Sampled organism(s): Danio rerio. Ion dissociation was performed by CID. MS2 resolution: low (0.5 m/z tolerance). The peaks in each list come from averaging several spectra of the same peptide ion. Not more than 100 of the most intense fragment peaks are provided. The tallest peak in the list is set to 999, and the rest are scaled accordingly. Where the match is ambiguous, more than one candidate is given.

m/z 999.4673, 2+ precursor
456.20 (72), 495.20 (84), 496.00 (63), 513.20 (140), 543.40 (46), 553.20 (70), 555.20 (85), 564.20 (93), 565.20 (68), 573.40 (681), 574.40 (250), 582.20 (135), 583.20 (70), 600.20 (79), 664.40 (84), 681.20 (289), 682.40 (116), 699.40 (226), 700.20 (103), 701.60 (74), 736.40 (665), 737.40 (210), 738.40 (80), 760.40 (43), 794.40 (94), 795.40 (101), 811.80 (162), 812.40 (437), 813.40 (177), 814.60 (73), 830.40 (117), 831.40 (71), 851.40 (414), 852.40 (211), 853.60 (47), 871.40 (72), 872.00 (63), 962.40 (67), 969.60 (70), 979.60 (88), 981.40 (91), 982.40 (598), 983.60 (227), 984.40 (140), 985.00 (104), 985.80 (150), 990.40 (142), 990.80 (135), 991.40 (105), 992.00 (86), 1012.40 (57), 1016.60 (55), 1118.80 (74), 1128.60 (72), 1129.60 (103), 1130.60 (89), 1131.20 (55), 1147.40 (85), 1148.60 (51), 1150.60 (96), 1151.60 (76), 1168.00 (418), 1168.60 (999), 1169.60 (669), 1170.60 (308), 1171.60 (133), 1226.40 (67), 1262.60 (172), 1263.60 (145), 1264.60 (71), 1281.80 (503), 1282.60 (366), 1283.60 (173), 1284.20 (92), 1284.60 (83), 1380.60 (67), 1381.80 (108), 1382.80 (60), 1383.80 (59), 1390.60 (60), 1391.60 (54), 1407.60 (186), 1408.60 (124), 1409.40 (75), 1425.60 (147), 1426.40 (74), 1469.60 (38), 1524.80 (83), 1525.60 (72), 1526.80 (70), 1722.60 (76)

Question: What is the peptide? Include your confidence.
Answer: EQTDGSVIWMDYPSLTR
How sure: very high

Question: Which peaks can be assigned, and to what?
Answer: y9 1168.60, y5 573.40, y9 isotope 1169.60, y6 736.40, y8 982.40, y10 1281.80, b8-H2O 812.40, y7 851.40, y5 isotope 574.40, y8 isotope 983.60, b7-H2O 699.40, y7 isotope 852.40, y6 isotope 737.40, b12-H2O 1407.60, b11 1262.60, b12 1425.60, precursor-H2O^2+ 990.40, b5-H2O 513.20, b8 830.40, b10-H2O 1129.60, y9-H2O 1150.60, b10-H2O isotope 1130.60, b10 1147.40, y13 1524.80, b6-H2O 600.20, b12 isotope 1426.40, b4-H2O 456.20, b8 isotope 831.40, y11 1380.60, b9 1016.60, b10 isotope 1148.60

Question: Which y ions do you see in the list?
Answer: y5, y6, y7, y8, y9, y10, y11 and y13.

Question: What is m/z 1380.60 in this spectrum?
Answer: The annotation at m/z 1380.60 is y11, which stands for the last 11 residues (VIWMDYPSLTR), charge 1+.

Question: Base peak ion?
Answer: m/z: 1168.60 | Ion: y9 | Description: the last 9 residues (WMDYPSLTR), charge 1+